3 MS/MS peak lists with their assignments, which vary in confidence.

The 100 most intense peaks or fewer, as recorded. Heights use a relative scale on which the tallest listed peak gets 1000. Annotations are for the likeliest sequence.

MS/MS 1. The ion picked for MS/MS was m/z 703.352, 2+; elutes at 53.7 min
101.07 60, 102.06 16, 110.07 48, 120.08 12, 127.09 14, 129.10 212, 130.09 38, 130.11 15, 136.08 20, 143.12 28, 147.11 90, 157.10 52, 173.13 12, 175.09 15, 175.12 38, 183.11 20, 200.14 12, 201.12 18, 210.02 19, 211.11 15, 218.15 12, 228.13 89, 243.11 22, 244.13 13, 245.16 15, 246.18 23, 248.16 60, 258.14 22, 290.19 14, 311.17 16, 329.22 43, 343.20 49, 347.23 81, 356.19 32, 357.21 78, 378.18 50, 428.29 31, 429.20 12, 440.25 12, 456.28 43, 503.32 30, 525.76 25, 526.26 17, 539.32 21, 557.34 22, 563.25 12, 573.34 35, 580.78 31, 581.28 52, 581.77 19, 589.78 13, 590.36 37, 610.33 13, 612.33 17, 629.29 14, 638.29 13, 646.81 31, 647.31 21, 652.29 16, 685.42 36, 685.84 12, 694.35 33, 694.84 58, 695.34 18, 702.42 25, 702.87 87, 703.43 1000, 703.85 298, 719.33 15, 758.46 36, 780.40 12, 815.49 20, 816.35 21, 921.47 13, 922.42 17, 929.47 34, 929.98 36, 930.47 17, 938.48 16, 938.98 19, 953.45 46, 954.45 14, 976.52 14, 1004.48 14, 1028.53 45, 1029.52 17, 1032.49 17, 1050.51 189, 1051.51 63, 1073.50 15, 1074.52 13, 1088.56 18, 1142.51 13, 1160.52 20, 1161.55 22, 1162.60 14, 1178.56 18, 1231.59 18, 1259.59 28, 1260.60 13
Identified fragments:
  147.11 y1 +K
  246.18 y2 +V
  590.36 y6
  953.45 y9 +PE[Cation:Na]D
  1050.51 y10 +P
  525.76 y10^2
  1178.56 y11 +Q
  589.78 y11^2
  646.81 y12^2 +N
  228.13 b2 +LN
  356.19 b3 +Q
  816.35 b7
  1073.50 b10 +GIS
  1160.52 b11 +S
  1259.59 b12 +V
  129.10 y1-18
  130.09 y1-17
  1032.49 y10-18
  1161.55 y11-17
  580.78 y11-18^2
  581.28 y11-17^2
  638.29 y12-17^2
  211.11 b2-17
  1142.51 b11-18
  200.14 a2
  1231.59 a12
  694.35 p-18^2
  694.84 p-17^2
  258.14 internal-GIS
  101.07 imm. Q
  130.11 y1-18 M+1
  526.26 y10^2 M+1
  581.77 y11-17^2 M+1
  647.31 y12^2 M+1
  695.34 p-17^2 M+1
  954.45 y9 M+1
  1051.51 y10 M+1
  1260.60 b12 M+1
Rank 1: LNQPPEDGISSVK with a sodium ion in place of a proton (+21.982 Da); the site is not settled
Posterior probability: 0.90
Protein match: Mitotic checkpoint protein BUB3 (BUB3, O43684)

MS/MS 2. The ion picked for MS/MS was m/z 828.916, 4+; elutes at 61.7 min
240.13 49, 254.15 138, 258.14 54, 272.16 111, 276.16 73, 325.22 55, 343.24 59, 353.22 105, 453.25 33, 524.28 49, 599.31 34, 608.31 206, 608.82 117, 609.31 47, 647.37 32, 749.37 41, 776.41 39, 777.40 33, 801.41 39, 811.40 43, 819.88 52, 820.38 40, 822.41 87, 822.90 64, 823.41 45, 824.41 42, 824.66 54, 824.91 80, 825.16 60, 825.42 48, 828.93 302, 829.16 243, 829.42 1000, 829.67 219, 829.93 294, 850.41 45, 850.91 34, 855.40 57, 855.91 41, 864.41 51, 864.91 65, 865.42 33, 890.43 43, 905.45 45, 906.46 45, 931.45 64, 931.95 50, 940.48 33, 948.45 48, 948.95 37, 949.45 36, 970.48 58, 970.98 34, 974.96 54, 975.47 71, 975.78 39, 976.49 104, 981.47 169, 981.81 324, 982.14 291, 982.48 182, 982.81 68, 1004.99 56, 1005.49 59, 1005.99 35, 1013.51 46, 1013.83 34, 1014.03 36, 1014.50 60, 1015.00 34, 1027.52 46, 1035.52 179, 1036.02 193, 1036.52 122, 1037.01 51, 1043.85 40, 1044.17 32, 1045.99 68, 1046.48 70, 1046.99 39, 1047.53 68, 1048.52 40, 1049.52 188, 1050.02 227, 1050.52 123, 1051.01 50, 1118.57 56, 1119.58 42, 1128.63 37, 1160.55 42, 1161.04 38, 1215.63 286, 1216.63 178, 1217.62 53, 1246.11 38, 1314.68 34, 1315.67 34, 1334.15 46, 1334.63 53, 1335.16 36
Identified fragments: none
Rank 1: unassigned

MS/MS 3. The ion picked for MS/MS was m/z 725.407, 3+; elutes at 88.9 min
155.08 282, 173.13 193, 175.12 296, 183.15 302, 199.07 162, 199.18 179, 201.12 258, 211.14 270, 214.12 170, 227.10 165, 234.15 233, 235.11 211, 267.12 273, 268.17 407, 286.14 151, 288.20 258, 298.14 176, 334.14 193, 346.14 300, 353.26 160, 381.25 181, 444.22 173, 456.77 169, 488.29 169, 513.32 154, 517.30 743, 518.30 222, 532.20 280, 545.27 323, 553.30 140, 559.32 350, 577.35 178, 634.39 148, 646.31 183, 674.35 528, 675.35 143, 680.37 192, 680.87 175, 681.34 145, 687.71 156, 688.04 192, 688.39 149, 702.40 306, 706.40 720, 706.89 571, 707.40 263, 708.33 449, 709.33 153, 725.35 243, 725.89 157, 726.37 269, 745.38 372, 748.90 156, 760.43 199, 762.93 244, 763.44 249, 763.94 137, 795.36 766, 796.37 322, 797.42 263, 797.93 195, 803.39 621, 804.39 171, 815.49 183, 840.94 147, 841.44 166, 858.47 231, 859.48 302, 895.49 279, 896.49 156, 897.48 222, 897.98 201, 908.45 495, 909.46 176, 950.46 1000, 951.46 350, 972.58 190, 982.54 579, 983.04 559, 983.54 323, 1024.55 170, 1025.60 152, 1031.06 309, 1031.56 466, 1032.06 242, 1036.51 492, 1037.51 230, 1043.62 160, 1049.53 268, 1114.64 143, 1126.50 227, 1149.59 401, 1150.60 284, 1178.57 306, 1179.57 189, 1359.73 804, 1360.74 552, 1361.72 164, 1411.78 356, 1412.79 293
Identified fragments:
  175.12 y1 +R
  444.22 y4 +ATD[Dehydrated]
  545.27 y5 +T
  708.33 y6 +Y
  795.36 y7 +S
  908.45 y8 +L
  1036.51 y9 +Q
  1149.59 y10 +L
  1359.73 y12 +PL
  680.37 y12^2
  748.90 y13^2 +H
  797.42 y14^2 +P
  840.94 y15^2 +S
  897.48 y16^2 +L
  982.54 y18^2 +GL
  1031.06 y19^2 +P
  687.71 y19^3
  211.14 b2 +IP
  268.17 b3 +G
  381.25 b4 +L
  815.49 b8
  456.77 b9^2 +P
  513.32 b10^2 +L
  183.15 a2
  353.26 a4
  680.87 y12^2 M+1
  688.04 y19^3 M+1
  709.33 y6 M+1
  796.37 y7 M+1
  797.93 y14^2 M+1
  841.44 y15^2 M+1
  909.46 y8 M+1
  983.04 y18^2 M+1
  983.54 y18^2 M+2
  1031.56 y19^2 M+1
  1032.06 y19^2 M+2
  1037.51 y9 M+1
  1150.60 y10 M+1
  1360.74 y12 M+1
Rank 1: IPGLLSPHPLLQLSYTATD[Dehydrated]R
Posterior probability: 0.50
Lower-ranked matches: IPGLLSPHPLLQLSYTAT[Dehydrated]DR (0.40)
Protein match: Fatty acid synthase (FASN, P49327)

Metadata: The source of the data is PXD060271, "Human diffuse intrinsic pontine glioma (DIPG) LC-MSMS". The specimen is from Homo sapiens. Whole cell lysates pulled down with anti-Flag affinity gel; eluates run on SDS-PAGE, Coomassie-stained, all bands excised and in-gel digested; LC-MS/MS on Q Exactive HF; proteins searched against human UniProt at 1% FDR. Proteolytic enzyme: trypsin. Fragmentation: HCD; instrument: Q Exactive HF.